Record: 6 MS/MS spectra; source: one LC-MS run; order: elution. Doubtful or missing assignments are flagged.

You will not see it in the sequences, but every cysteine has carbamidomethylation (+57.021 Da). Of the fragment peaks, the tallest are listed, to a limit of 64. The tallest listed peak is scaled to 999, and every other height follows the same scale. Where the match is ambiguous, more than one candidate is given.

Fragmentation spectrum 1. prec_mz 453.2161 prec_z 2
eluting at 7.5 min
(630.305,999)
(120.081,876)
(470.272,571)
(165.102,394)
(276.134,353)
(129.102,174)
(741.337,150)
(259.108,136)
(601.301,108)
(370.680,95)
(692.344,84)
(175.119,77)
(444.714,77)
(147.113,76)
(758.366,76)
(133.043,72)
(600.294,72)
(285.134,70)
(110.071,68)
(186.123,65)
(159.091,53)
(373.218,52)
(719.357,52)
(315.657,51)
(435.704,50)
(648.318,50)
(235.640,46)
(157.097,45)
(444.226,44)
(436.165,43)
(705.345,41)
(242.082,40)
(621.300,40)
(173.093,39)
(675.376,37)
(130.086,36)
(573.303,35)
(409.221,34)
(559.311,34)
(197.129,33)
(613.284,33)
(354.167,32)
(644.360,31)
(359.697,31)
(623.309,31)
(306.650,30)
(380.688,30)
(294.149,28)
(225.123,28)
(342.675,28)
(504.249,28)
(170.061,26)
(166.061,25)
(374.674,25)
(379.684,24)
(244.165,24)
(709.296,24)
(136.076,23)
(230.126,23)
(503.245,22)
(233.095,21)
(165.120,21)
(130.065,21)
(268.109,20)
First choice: FQCPPTR
Probability correct: 0.75
Precursor neutral mass: 904.418 Da
Fragment assignments: 120.081: immonium F, 133.043: immonium C(cam), 175.119: y1, 235.640: y4^2, 259.108: b2-17, 276.134: b2, 306.650: y5-18^2, 315.657: y5^2, 370.680: y6-18^2, 373.218: y3, 379.684: y6^2, 436.165: b3, 470.272: y4, 630.305: y5, 741.337: y6-17, 758.366: y6

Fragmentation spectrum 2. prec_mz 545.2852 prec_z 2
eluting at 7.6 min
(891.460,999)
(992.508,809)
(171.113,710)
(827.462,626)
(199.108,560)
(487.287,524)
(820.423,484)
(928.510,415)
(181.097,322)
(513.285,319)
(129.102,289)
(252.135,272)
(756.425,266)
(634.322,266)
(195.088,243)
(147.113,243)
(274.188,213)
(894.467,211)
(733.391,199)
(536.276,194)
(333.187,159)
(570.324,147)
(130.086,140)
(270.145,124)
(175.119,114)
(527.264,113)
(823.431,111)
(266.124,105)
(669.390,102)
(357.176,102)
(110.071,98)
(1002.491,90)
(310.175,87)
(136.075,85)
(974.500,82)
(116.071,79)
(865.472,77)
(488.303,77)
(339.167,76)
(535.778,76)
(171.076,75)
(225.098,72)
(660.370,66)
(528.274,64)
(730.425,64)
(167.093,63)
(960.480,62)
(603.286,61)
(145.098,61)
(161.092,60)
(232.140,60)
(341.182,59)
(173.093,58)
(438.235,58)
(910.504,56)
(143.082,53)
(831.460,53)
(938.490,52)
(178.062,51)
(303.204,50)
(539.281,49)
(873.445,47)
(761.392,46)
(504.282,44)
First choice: none found
Precursor neutral mass: 1088.556 Da

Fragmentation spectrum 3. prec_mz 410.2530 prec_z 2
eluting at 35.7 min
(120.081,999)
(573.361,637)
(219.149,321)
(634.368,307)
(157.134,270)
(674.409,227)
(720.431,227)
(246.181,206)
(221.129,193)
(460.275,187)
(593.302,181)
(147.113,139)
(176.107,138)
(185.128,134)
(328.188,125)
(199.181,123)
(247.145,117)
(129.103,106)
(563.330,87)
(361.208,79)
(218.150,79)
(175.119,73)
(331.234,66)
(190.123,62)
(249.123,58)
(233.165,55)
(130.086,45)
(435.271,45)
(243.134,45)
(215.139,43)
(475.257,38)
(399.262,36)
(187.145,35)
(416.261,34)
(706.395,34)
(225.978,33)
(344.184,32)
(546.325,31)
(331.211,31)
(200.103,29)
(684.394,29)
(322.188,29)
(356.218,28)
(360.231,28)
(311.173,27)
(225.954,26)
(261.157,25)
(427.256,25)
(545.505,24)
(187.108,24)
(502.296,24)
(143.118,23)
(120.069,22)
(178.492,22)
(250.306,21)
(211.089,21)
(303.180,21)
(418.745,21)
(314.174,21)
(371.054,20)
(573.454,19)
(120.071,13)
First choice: VFLAELK
Probability correct: 0.40
Precursor neutral mass: 818.491 Da
Fragment assignments: 120.081: immonium F, 129.103: y1-18, 130.086: y1-17, 147.113: y1, 157.134: internal LA-28, 185.128: internal LA, 215.139: internal EL-28, 219.149: a2, 243.134: internal EL, 247.145: b2, 314.174: internal LAE, 360.231: b3, 427.256: internal LAEL, 460.275: y4, 573.361: y5, 720.431: y6

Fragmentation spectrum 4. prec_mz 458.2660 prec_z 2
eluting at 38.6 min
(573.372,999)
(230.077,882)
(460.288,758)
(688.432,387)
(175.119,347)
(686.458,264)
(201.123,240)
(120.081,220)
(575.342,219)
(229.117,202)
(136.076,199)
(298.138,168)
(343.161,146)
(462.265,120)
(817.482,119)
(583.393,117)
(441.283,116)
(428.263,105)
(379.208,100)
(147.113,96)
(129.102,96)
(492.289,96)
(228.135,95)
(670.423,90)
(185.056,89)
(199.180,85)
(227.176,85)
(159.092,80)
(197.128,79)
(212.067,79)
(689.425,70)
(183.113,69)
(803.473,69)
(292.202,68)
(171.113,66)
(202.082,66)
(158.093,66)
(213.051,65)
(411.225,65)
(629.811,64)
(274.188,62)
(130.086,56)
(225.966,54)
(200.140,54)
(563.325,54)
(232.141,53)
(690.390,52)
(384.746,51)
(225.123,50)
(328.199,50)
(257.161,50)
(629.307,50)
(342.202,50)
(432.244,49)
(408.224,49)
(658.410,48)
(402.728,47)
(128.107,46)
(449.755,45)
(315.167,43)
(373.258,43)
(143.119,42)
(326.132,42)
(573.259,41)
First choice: DNILSVVR
Probability correct: 0.98
Molecular formula: C39H70N12O13
Explained intensity: 54%
Precursor neutral mass: 914.517 Da
Fragment assignments: 158.093: y1-17, 175.119: y1, 183.113: internal LS-18, 199.180: internal IL-28, 200.140: internal NI-28, 201.123: internal LS, 202.082: a2, 212.067: b2-18, 213.051: b2-17, 227.176: internal IL, 228.135: internal NI, 230.077: b2, 257.161: y2-17, 274.188: y2, 315.167: a3, 326.132: b3-17, 343.161: b3, 373.258: y3, 449.755: precursor-17^2, 460.288: y4, 573.372: y5, 686.458: y6

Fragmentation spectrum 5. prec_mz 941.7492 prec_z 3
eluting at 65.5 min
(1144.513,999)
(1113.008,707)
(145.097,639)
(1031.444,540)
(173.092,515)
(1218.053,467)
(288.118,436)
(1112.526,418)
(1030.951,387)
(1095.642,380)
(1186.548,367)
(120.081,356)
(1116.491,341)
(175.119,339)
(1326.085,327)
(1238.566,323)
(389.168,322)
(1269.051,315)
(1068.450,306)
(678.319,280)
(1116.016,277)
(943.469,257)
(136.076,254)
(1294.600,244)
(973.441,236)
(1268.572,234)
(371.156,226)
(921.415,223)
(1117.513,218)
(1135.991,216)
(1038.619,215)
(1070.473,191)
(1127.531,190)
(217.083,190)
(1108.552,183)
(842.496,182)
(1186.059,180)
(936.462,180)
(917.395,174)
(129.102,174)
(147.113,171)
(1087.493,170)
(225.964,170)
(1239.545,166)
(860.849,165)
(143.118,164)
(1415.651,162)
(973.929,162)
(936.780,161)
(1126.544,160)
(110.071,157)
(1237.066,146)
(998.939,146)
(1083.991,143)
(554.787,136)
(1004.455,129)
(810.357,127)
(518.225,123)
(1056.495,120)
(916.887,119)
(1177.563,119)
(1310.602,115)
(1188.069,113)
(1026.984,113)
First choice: unidentified
Precursor neutral mass: 2822.226 Da

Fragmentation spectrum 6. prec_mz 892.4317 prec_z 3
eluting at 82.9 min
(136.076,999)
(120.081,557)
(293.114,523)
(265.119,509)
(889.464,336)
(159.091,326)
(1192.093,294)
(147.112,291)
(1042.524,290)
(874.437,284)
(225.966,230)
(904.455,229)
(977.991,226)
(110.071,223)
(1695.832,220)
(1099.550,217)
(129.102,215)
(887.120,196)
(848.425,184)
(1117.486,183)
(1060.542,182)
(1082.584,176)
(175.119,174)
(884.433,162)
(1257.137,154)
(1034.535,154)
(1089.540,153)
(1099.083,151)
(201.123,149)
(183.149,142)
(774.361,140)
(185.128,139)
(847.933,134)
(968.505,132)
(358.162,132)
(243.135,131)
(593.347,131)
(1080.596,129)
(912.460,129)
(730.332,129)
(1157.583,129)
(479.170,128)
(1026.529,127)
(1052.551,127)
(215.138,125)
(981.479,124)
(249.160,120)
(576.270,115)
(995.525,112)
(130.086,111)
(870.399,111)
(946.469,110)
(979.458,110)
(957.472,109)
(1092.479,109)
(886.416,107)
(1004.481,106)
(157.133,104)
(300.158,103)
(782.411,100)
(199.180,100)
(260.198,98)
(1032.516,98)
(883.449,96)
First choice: YEADIEFITAEEWKDELWFLK
Probability correct: 0.90
Molecular formula: C128H179N25O38
Explained intensity: 48%
Precursor neutral mass: 2674.273 Da
Fragment assignments: 120.081: immonium F, 129.102: y1-18, 130.086: y1-17, 136.076: immonium Y, 147.112: y1, 159.091: immonium W, 215.138: internal IT, 243.135: internal IE, 260.198: y2, 265.119: a2, 293.114: b2, 300.158: internal ADI, 358.162: internal DIE, 479.170: b4, 593.347: y4, 847.933: y13^2, 886.416: precursor-18^3, 904.455: y14^2, 977.991: y15^2, 1042.524: y16^2, 1099.083: y17^2, 1192.093: y19^2

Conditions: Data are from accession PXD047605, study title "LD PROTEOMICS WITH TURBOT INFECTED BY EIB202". Source species: Scophthalmus maximus. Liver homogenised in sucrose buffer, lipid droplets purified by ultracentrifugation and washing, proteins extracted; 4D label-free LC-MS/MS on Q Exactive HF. Recorded for this sample: material: liver lipid droplets; time: 48 hours post-injection; treatment: PBS injection (control). Digested with trypsin. Acquisition details: instrument Q Exactive HF, fragmentation HCD.